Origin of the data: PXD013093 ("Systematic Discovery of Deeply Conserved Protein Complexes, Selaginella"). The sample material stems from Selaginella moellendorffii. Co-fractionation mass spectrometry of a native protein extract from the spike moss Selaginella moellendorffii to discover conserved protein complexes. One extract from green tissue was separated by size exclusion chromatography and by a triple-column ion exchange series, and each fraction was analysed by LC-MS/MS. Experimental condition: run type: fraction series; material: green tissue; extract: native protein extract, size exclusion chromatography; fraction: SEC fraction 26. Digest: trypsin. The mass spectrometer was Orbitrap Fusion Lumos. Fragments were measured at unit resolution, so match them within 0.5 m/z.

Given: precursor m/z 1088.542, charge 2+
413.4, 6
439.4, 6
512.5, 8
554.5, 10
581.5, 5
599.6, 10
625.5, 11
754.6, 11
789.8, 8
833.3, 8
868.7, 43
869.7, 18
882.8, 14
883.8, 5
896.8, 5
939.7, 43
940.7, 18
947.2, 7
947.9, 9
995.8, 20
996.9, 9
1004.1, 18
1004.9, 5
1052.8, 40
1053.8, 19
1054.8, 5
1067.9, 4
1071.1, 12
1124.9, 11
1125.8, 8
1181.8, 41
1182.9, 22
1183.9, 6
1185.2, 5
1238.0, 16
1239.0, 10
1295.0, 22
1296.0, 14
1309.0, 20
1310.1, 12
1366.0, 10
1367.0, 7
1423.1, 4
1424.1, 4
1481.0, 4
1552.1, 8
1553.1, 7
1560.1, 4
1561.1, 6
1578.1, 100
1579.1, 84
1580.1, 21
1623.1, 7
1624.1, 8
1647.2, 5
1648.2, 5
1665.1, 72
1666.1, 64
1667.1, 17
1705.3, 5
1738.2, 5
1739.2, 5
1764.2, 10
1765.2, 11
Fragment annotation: y3 at 439.4, b5 at 512.5, y4 at 554.5, b6-H2O at 581.5, b6 at 599.6, y5 at 625.5, y6 at 754.6, y14++ at 789.8, y15++ at 833.3, y7 at 868.7, y7 isotope at 869.7, b9 at 882.8, b9 isotope at 883.8, y8 at 939.7, y8 isotope at 940.7, y17++ at 947.2, b10 at 995.8, b10 isotope at 996.9, y9 at 1052.8, y9 isotope at 1053.8, b11 at 1124.9, b11 isotope at 1125.8, y10 at 1181.8, y10 isotope at 1182.9, b12 at 1238.0, b12 isotope at 1239.0, y11 at 1295.0, y11 isotope at 1296.0, b13 at 1309.0, b13 isotope at 1310.1, y12 at 1366.0, y12 isotope at 1367.0, b14 at 1423.1, b14 isotope at 1424.1, y13 at 1481.0, b15 at 1552.1, b15 isotope at 1553.1, y14-H2O at 1560.1, y14-NH3 at 1561.1, y14 at 1578.1, y14 isotope at 1579.1, b16 at 1623.1, b16 isotope at 1624.1, y15-H2O at 1647.2, y15-H2O isotope at 1648.2, y15 at 1665.1, y15 isotope at 1666.1, b17 at 1738.2, b17 isotope at 1739.2, y16 at 1764.2, y16 isotope at 1765.2
Rank 1: AVIEVSPDALELANEADTYR
Assignment confidence: 0.99
Modifications: none
Formula: C94H150N24O35
Monoisotopic mass: 2175.0695 Da
Backbone bonds with an ion: 15 of 19
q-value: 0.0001